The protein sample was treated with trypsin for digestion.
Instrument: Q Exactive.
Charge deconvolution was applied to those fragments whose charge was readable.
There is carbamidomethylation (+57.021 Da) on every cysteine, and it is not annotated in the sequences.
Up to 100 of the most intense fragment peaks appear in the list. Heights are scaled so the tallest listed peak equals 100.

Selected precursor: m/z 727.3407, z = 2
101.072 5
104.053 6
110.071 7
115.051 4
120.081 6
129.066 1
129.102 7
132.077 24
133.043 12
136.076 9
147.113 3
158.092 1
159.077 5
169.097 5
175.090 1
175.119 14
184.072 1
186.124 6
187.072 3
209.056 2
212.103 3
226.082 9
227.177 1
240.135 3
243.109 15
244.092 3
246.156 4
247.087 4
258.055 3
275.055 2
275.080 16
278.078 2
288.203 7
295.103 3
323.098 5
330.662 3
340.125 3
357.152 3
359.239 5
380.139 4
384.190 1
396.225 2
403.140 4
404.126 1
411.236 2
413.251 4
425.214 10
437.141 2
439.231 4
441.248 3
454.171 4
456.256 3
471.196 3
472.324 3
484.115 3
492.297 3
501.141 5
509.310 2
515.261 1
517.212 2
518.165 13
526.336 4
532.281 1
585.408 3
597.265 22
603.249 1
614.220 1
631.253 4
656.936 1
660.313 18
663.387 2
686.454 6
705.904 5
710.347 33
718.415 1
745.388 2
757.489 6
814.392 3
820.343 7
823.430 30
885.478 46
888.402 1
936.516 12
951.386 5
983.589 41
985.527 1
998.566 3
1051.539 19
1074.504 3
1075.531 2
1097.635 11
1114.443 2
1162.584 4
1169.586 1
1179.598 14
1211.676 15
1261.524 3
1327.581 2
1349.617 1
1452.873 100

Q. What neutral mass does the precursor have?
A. First m/z − 1.00728, then × 2: 1452.667 Da.

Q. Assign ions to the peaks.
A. 175.119 = y1 +R, 425.214 = y3 +YS, 597.265 = y5 +GD, 710.347 = y6 +L, 823.430 = y7 +I, 936.516 = y8 +I, 1051.539 = y9 +D, 1179.598 = y10 +Q, 275.080 = b2 +NC, 403.140 = b3 +Q, 518.165 = b4 +D, 631.253 = b5 +I, 158.092 = y1-NH3, 1162.584 = y10-NH3, 258.055 = b2-NH3, 501.141 = b4-NH3, 614.220 = b5-NH3, 247.087 = a2, 404.126 = int(CQD), 101.072 = imm Q, 133.043 = imm C(cam), 136.076 = imm Y

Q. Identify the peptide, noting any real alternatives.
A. NCQDIILGDYSR
Confidence in the match: 99%
Alternative assignments: none in contention

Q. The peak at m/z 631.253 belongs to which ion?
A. The peak at m/z 631.253 is b5: the first 5 residues (NCQDI), charge 1+.

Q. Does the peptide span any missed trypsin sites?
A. It has none.

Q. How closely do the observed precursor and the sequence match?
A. The calculated value is m/z 727.3406, and the resulting error is +0.1 ppm.

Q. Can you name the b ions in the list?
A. b2, b3, b4 and b5.